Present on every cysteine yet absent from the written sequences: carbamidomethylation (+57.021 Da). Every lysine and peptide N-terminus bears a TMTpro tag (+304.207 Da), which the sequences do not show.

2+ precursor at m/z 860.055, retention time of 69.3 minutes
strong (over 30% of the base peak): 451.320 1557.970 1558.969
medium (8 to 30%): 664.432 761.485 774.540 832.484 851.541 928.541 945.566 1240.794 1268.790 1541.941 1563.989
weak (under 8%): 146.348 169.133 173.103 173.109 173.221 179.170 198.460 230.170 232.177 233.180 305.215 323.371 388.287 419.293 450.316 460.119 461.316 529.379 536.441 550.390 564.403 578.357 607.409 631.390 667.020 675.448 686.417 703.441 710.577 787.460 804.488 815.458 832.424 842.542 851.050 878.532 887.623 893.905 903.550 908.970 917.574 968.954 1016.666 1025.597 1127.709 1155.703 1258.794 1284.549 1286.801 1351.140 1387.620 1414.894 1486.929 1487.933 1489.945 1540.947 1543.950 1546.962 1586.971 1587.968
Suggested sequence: RLEEIPLIK
Estimated probability: 0.99
Modified residues: only the fixed ones
Molecular formula: C67[13C]14H141N15[15N]4O20
Monoisotopic mass: 1718.0951 Da
Source protein: Eukaryotic translation initiation factor 3 subunit A (Eif3a, P23116)
Position in protein: 703-711
Neutral mass: 1718.095 Da
Stretches of unproven order: L2-E3, P6-L7
Identified fragments: 305.215 [intact tag], 451.320 [y1], 461.316 [b1], 564.403 [y2], 578.357 [b7++], 675.448 [a3], 686.417 [b3-NH3], 703.441 [b3], 774.540 [y4], 804.488 [a4], 815.458 [b4-NH3], 832.484 [b4], 851.050 [prec-H2O++], 851.541 [prec-NH3++], 887.623 [y5], 917.574 [a5], 928.541 [b5-NH3], 945.566 [b5], 1016.666 [y6], 1025.597 [b6-NH3], 1127.709 [a7], 1155.703 [b7], 1240.794 [y8-H2O], 1258.794 [y8], 1268.790 [b8]

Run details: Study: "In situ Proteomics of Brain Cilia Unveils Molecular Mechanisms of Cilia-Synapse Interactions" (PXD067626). The analysed material came from Mus musculus. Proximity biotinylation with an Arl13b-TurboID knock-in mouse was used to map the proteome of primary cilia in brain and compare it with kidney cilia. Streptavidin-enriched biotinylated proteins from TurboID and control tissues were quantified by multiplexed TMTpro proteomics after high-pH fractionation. Sample conditions: extract: streptavidin-enriched biotinylated proteins; fraction: fraction 8. Digestion was done with trypsin. Dissociation method: HCD.